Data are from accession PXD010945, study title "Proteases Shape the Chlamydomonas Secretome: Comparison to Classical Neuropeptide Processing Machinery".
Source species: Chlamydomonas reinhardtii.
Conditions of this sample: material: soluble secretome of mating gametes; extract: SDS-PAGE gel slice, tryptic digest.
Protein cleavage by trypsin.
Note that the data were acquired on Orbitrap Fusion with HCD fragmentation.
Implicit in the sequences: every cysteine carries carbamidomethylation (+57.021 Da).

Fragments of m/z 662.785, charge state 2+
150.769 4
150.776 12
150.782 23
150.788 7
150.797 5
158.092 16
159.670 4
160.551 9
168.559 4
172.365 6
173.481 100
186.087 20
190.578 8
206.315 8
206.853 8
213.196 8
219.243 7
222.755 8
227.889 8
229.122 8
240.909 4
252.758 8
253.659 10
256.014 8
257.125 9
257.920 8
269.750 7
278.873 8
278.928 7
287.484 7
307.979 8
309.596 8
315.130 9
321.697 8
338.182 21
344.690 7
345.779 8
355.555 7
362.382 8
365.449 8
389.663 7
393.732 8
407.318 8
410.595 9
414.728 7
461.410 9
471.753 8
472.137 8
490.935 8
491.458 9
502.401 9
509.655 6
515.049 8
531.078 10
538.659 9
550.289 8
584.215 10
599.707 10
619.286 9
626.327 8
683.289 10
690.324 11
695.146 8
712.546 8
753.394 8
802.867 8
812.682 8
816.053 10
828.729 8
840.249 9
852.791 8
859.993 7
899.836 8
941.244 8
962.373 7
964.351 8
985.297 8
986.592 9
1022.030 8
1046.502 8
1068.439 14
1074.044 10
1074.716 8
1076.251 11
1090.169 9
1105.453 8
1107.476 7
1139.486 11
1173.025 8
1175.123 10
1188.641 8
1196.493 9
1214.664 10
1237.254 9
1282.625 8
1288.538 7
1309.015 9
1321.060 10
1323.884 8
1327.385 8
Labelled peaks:
b2 186.09
a2 158.09
y9 1068.44
y6-64 690.32
y10 1139.49
y5 683.29
y4 584.22
b3 257.13
y5-64 619.29
Proposed sequence: NAADQAAVDM(+15.99)M(+15.99)R (high)
Elemental formula: C50H85N17O21S2
Monoisotopic mass: 1323.5547 Da
Neutral mass: 1323.555 Da
Order taken from the database: N1-A2, D4-A7, D9-R12